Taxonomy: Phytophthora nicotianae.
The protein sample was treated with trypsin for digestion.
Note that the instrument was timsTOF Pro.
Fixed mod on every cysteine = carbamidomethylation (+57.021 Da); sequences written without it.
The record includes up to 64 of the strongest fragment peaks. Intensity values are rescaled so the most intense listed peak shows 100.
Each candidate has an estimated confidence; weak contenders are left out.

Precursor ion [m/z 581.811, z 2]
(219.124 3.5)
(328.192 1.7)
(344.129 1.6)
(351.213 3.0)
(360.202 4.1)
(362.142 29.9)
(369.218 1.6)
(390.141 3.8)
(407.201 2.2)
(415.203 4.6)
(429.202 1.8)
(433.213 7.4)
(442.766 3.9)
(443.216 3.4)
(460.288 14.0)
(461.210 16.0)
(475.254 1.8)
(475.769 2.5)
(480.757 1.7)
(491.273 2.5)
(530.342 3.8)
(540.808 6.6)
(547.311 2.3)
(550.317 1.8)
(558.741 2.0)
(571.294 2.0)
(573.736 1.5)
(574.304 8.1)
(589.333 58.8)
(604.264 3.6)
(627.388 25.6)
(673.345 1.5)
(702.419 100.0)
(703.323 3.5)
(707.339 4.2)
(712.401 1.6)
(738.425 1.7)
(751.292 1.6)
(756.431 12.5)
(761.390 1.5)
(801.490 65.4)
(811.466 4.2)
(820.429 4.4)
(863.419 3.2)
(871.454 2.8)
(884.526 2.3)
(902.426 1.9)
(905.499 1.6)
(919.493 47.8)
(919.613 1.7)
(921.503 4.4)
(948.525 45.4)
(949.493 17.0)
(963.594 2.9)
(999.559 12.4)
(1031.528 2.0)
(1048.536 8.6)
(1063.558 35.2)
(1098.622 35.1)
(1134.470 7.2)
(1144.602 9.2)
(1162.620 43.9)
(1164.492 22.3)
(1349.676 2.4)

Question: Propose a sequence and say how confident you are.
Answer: VDM[Oxidation]VIESVVR [high, 99%]

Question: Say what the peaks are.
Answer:
- 460.288: y4
- 589.333: y5
- 702.419: y6
- 801.490: y7
- 948.525: y8
- 1063.558: y9
- 362.142: b3
- 461.210: b4
- 574.304: b5
- 884.526: y8-CH4SO
- 999.559: y9-CH4SO
- 344.129: b3-H2O
- 433.213: a4
- 1162.620: parent
Probably co-isolated: LEYEPNLGVK [z=2] - y6 627.388, y7 756.431, y8 919.493, y9 1048.536